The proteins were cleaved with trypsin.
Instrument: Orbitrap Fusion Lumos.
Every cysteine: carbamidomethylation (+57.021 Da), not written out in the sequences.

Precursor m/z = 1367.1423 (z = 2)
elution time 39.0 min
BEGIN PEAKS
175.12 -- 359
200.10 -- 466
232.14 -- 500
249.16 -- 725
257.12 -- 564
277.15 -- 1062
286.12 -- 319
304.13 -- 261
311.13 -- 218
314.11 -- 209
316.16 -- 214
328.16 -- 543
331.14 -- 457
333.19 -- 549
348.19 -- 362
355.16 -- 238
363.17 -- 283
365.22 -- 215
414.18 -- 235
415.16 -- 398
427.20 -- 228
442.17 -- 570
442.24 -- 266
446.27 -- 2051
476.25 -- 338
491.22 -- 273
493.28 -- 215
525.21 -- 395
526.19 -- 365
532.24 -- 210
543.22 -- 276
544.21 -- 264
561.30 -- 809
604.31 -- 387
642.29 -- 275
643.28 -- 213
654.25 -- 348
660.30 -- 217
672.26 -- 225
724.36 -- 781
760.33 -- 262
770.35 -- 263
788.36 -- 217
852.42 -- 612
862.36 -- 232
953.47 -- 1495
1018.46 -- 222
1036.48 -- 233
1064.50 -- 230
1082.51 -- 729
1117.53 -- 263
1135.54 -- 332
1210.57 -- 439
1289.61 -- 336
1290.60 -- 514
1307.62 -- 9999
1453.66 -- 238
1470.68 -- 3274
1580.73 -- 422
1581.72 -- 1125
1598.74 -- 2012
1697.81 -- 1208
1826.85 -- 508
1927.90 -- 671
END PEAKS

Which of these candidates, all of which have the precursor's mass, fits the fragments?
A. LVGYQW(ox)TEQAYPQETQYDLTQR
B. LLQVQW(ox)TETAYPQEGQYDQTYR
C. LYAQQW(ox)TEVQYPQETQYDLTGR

Candidate C: LYAQQW(ox)TEVQYPQETQYDLTGR. Matched b and y ions per candidate: 3 for A, 1 for B and 22 for C.

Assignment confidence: very likely
Assignments: y1 175.12; y2 232.14; y3 333.19; y4 446.27; y5 561.30; y6 724.36; y7 852.42; y8 953.47; y9 1082.51; y10 1210.57; y11 1307.62; y12 1470.68; y13 1598.74; y14 1697.81; y15 1826.85; y16 1927.90; b2 277.15; b3 348.19; b4 476.25; b5 604.31; b8 1036.48; b9 1135.54; y3-NH3 316.16; y9-H2O 1064.50; y11-H2O 1289.61; y11-NH3 1290.60; y12-NH3 1453.66; y13-H2O 1580.73; y13-NH3 1581.72; b6-H2O 788.36; b8-H2O 1018.46; b9-H2O 1117.53; a2 249.16; AQ internal 200.10; QQ internal 257.12; W(ox)T-H2O internal 286.12; W(ox)T internal 304.13; AQQ internal 328.16; QW(ox) internal 331.14; PQE internal 355.16; YAQ internal 363.17; YAQQ internal 491.22; W(ox)TEV internal 532.24